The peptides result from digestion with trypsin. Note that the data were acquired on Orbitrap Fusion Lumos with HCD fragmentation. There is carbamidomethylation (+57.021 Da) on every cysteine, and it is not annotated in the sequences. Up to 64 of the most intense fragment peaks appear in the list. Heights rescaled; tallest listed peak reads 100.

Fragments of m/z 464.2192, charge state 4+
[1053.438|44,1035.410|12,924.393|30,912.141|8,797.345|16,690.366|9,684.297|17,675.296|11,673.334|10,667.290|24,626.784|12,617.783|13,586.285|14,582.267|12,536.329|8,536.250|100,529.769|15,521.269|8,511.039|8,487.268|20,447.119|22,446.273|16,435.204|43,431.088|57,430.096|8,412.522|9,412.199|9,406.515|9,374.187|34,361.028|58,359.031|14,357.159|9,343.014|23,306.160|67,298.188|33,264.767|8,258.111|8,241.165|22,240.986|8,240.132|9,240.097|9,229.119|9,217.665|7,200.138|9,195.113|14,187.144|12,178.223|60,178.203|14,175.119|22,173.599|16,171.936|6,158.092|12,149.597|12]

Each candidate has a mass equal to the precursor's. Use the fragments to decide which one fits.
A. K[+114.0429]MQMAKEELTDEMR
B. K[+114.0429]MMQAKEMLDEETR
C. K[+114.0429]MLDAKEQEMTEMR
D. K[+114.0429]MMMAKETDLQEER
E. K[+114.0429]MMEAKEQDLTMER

Answer: C
Matching the b and y ions to the spectrum gives 4 for A, 2 for B, 13 for C, 2 for D and 4 for E.

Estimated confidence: 99%
Fragment matches: 158.092 -> y1-17, 175.119 -> y1, 200.138 -> internal-AK, 229.119 -> internal-LD, 306.160 -> y2, 357.159 -> b2-17, 374.187 -> b2, 435.204 -> y3, 487.268 -> b3, 529.769 -> b8^2+, 536.250 -> y4, 582.267 -> y9-18^2+, 617.783 -> y10-18^2+, 626.784 -> y10^2+, 667.290 -> y5, 673.334 -> b5, 675.296 -> y11-18^2+, 684.297 -> y11^2+, 924.393 -> y7, 1053.438 -> y8